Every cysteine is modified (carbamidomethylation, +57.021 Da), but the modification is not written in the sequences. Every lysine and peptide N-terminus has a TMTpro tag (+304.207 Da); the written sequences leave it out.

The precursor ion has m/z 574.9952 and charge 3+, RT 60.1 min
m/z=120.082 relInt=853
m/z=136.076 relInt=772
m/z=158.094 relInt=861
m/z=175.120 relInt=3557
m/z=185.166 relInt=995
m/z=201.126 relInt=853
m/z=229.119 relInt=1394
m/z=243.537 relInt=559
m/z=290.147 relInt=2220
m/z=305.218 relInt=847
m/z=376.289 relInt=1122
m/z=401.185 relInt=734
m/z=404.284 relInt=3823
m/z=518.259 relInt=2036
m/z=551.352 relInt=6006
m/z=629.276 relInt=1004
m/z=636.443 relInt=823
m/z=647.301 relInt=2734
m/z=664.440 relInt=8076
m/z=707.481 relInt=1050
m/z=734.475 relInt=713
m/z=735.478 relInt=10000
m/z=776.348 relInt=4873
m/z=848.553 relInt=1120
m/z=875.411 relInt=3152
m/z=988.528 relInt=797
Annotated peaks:
175.120 → y1 +R
290.147 → y2 +D
518.259 → y4 +VE
647.301 → y5 +E
776.348 → y6 +E
875.411 → y7 +V
404.284 → b1 +V
551.352 → b2 +F
664.440 → b3 +L
735.478 → b4 +A
848.553 → b5 +L
158.094 → y1-NH3
401.185 → y3-H2O
376.289 → a1
636.443 → a3
707.481 → a4
201.126 → internal VE-CO
229.119 → internal VE
120.082 → imm. F
305.218 → whole tag
Sequence: VFLALVEEVEDR
Assignment confidence: 0.99
Elemental formula: C72[13C]7H128N16[15N]2O24
Calculated monoisotopic mass: 1721.9524 Da
Precursor error: +6.6 ppm
Matched intensity: 92%
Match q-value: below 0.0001
Measured neutral mass: 1721.964 Da
Residues whose order the peaks leave open: V9-E10

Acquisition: The analysed material came from Mus musculus. Recorded for this sample: material: medial prefrontal cortex. Protease for the digest: trypsin. The peptides were measured on Orbitrap Fusion Lumos.